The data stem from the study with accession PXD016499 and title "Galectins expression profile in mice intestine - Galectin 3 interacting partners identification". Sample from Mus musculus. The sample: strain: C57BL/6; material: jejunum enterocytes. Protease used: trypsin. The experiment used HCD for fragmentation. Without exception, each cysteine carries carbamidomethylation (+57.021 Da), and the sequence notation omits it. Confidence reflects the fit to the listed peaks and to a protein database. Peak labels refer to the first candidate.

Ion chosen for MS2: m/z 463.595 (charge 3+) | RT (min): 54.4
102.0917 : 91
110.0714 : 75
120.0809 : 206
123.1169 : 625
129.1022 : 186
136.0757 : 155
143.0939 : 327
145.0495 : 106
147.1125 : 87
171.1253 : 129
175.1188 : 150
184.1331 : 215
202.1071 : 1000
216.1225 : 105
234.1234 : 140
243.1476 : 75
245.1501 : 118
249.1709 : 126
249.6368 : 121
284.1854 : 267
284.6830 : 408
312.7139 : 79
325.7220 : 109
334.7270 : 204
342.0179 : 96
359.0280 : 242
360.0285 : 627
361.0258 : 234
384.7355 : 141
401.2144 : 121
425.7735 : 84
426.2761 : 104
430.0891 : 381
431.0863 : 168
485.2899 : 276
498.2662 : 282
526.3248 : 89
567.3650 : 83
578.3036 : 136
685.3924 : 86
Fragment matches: -
Ranking: none found
Observed mass: 1387.763 Da